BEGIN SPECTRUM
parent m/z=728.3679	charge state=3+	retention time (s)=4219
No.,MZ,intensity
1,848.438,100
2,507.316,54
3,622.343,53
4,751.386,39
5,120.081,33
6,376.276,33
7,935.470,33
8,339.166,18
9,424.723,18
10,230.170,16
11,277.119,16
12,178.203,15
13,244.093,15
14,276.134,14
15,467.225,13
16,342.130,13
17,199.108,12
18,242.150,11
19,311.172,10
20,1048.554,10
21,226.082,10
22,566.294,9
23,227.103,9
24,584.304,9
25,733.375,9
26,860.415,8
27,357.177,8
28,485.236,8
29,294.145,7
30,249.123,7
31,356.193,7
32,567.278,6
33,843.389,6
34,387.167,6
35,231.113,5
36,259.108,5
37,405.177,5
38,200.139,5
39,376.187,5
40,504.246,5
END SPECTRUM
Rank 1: ENLQVFEFQLSPEDMK[TMT6plex] (prob. 0.99)
Precursor error: -0.0 ppm; Intensity explained: 94%; Bonds covered: 12 of 15; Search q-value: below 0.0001; Protein: Aldo-keto reductase family 1, member C12 (Akr1c12, Q91X42); Location: 279-294; Observed mass: 2182.082 Da; Stretches of unproven order: E1-N2, F6-E7, F8-Q9
Peak labels:
* 120.081 = immonium F
* 199.108 = int. PE-CO
* 226.082 = b2-H2O
* 227.103 = int. PE
* 230.170 = whole tag
* 242.150 = int. LQ
* 244.093 = b2
* 249.123 = int. FE-CO
* 259.108 = int. FE-H2O
* 276.134 = int. FQ
* 277.119 = int. FE
* 339.166 = b3-H2O
* 342.130 = int. PED
* 356.193 = int. NLQ
* 357.177 = b3
* 376.187 = int. VFE
* 376.276 = y1
* 387.167 = int. EFQ-H2O
* 405.177 = int. EFQ
* 424.723 = y5++
* 467.225 = b4-H2O
* 485.236 = b4
* 504.246 = int. QVFE
* 507.316 = y2
* 566.294 = b5-H2O
* 567.278 = b5-NH3
* 584.304 = b5
* 622.343 = y3
* 733.375 = y4-H2O
* 751.386 = y4
* 843.389 = b7-NH3
* 848.438 = y5
* 860.415 = b7
* 935.470 = y6
* 1048.554 = y7

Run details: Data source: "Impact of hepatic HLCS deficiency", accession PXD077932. Species of origin: Mus musculus. Sample details: run type: fraction series; material: liver; genotype: Hlcs floxed; time: 24 h fasted; tmt mix: eGFP-injected control and iCre-injected Hlcs liver knockout; fraction: 15. The peptides result from digestion with trypsin. Fragmentation was carried out by HCD, with Orbitrap Fusion Lumos as the instrument.